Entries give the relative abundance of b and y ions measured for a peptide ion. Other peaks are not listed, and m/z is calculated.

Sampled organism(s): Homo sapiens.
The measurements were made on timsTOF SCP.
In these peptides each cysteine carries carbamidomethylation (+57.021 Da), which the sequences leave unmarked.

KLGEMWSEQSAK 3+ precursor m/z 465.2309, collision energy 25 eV
> m/z:281.645 | i:127 | assignment:y5(2+)
> m/z:305.182 | i:310 | assignment:y3
> m/z:325.161 | i:164 | assignment:y6(2+)
> m/z:373.189 | i:222 | assignment:b6(2+)
> m/z:416.705 | i:196 | assignment:b7(2+)
> m/z:428.250 | i:406 | assignment:b4
> m/z:433.241 | i:438 | assignment:y4
> m/z:545.255 | i:93 | assignment:b9(2+)
> m/z:559.291 | i:536 | assignment:b5
> m/z:562.283 | i:433 | assignment:y5
> m/z:624.290 | i:298 | assignment:b11(2+)
> m/z:633.295 | i:40 | assignment:y11(2+)
> m/z:649.315 | i:1000 | assignment:y6
> m/z:745.370 | i:73 | assignment:b6
> m/z:832.402 | i:110 | assignment:b7
> m/z:835.394 | i:261 | assignment:y7
> m/z:961.445 | i:77 | assignment:b8
> m/z:966.435 | i:87 | assignment:y8

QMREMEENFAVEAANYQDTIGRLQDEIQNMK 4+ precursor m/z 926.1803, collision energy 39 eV
> m/z:392.196 | i:68 | assignment:y3
> m/z:416.207 | i:591 | assignment:b3
> m/z:467.691 | i:1000 | assignment:b7(2+)
> m/z:524.713 | i:901 | assignment:b8(2+)
> m/z:598.247 | i:939 | assignment:b9(2+)
> m/z:633.339 | i:136 | assignment:y5
> m/z:633.766 | i:735 | assignment:b10(2+)
> m/z:637.830 | i:742 | assignment:y10(2+)
> m/z:666.340 | i:803 | assignment:y11(2+)
> m/z:683.300 | i:674 | assignment:b11(2+)
> m/z:747.821 | i:599 | assignment:b12(2+)
> m/z:773.406 | i:795 | assignment:y13(2+)
> m/z:783.340 | i:667 | assignment:b13(2+)
> m/z:805.333 | i:250 | assignment:b6
> m/z:830.920 | i:636 | assignment:y14(2+)
> m/z:877.408 | i:841 | assignment:y7
> m/z:894.949 | i:705 | assignment:y15(2+)
> m/z:934.376 | i:326 | assignment:b7
> m/z:957.411 | i:720 | assignment:b16(2+)
> m/z:976.481 | i:470 | assignment:y16(2+)
> m/z:1033.502 | i:545 | assignment:y17(2+)
> m/z:1048.419 | i:553 | assignment:b8
> m/z:1069.021 | i:568 | assignment:y18(2+)
> m/z:1104.539 | i:795 | assignment:y19(2+)
> m/z:1169.061 | i:492 | assignment:y20(2+)
> m/z:1195.487 | i:318 | assignment:b9
> m/z:1218.595 | i:735 | assignment:y21(2+)
> m/z:1266.524 | i:83 | assignment:b10
> m/z:1365.593 | i:311 | assignment:b11

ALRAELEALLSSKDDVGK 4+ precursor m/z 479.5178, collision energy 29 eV
> m/z:303.203 | i:667 | assignment:y3
> m/z:412.267 | i:714 | assignment:b4
> m/z:531.295 | i:1000 | assignment:y10(2+)
> m/z:541.309 | i:929 | assignment:b5
> m/z:566.814 | i:643 | assignment:y11(2+)
> m/z:654.393 | i:357 | assignment:b6
> m/z:661.352 | i:611 | assignment:y6
> m/z:748.384 | i:707 | assignment:y7
> m/z:783.436 | i:667 | assignment:b7
> m/z:835.416 | i:516 | assignment:y8
> m/z:854.473 | i:413 | assignment:b8
> m/z:948.500 | i:238 | assignment:y9

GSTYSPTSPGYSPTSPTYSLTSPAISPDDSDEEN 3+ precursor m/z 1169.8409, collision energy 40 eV
> m/z:593.205 | i:311 | assignment:y5
> m/z:708.232 | i:1000 | assignment:y6
> m/z:781.336 | i:593 | assignment:b8
> m/z:920.312 | i:719 | assignment:y8
> m/z:1007.344 | i:378 | assignment:y9
> m/z:1191.465 | i:393 | assignment:y11

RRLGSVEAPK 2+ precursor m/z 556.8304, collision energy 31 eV
> m/z:244.166 | i:1000 | assignment:y2
> m/z:315.203 | i:710 | assignment:y3
> m/z:444.245 | i:956 | assignment:y4
> m/z:798.458 | i:342 | assignment:b7
> m/z:869.495 | i:675 | assignment:b8

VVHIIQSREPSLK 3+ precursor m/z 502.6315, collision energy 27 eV
> m/z:336.203 | i:562 | assignment:b3
> m/z:444.282 | i:661 | assignment:y4
> m/z:449.287 | i:438 | assignment:b4
> m/z:467.285 | i:876 | assignment:b8(2+)
> m/z:472.762 | i:691 | assignment:y8(2+)
> m/z:529.304 | i:1000 | assignment:y9(2+)
> m/z:531.806 | i:889 | assignment:b9(2+)
> m/z:573.324 | i:389 | assignment:y5
> m/z:585.846 | i:747 | assignment:y10(2+)
> m/z:623.849 | i:784 | assignment:b11(2+)
> m/z:654.375 | i:636 | assignment:y11(2+)
> m/z:680.391 | i:364 | assignment:b12(2+)
> m/z:703.909 | i:673 | assignment:y12(2+)
> m/z:816.457 | i:648 | assignment:y7
> m/z:944.516 | i:525 | assignment:y8
> m/z:1057.600 | i:426 | assignment:y9
> m/z:1062.605 | i:451 | assignment:b9